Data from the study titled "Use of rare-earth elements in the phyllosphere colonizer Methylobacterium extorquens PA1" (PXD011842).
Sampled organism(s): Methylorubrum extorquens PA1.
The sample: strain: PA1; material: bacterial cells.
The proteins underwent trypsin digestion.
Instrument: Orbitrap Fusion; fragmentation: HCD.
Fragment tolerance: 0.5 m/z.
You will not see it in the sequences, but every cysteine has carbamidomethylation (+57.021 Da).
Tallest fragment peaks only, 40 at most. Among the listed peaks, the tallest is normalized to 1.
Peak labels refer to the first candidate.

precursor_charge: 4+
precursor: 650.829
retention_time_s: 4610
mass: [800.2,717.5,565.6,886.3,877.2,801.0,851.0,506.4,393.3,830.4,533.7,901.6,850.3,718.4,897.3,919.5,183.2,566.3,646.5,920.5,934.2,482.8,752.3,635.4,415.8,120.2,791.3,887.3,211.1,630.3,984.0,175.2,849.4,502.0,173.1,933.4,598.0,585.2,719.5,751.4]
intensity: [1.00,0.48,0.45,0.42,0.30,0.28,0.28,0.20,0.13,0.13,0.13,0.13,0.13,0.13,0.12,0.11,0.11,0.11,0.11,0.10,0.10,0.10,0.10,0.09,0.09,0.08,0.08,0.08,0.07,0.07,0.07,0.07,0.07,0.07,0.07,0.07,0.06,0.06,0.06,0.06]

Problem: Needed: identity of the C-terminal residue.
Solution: The residue is arginine (R).

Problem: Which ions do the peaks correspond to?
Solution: [(175.2, "y1"), (393.3, "y3"), (506.4, "y4"), (635.4, "y5"), (751.4, "y12²⁺"), (800.2, "y13²⁺"), (850.3, "y14²⁺"), (886.3, "y15²⁺"), (717.5, "b7"), (830.4, "b8"), (415.8, "b8²⁺"), (901.6, "b9"), (502.0, "b10²⁺"), (877.2, "y15-H2O²⁺"), (120.2, "F immonium"), (718.4, "b7 M+1")]

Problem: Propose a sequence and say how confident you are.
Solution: {"LRGSMTALATPFRDGEFDELAFR": "near certain"}

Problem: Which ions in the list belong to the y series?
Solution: y1, y3, y4, y5, y12, y13, y14 and y15.